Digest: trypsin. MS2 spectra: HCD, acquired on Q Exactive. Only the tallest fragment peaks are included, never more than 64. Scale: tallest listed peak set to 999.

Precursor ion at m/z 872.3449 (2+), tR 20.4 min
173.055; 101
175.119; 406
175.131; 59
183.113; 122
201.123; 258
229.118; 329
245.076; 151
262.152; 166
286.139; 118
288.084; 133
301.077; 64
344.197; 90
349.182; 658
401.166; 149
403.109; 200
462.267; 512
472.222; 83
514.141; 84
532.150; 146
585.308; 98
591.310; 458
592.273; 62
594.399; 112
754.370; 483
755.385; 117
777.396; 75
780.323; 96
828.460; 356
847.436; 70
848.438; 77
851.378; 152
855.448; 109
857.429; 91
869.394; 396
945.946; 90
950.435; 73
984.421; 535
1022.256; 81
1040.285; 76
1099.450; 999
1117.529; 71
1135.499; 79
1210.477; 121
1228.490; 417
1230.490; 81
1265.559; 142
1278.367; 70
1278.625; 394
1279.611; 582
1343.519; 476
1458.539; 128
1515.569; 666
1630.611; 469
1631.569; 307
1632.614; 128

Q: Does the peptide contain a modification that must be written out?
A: Modifications to report: none.

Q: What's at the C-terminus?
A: Arginine, R.

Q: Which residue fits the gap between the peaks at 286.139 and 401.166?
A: Spacing 115.027 -> aspartate (D), residue mass 115.027.

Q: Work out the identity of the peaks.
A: y9 1099.450; y13 1515.569; y3 349.182; y8 984.421; y4 462.267; y6 754.370; y11 1343.519; y14 1630.611; y5 591.310; y10 1228.490; y1 175.119; y7 869.394; b2 229.118; a2 201.123; internal DGDD 403.109; y2 262.152; y7-H2O 851.378; internal DE 245.076; b4 401.166; internal DGD 288.084; y12 1458.539; y10-H2O 1210.477; b3 286.139; internal DG 173.055

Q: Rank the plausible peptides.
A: IDGDDEDDDYELSSR
How sure: very high, 99%
Could also be: none found

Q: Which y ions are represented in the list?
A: y1, y2, y3, y4, y5, y6, y7, y8, y9, y10, y11, y12, y13 and y14.

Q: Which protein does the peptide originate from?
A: Protein CYPRO4 (LOC104222906, A0A1U7VXM5, Nicotiana sylvestris), residues 112 to 126; it is shared, with other genes numbering 2.

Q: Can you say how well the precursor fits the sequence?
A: theoretical_mz=872.3450; error=-0.1 ppm.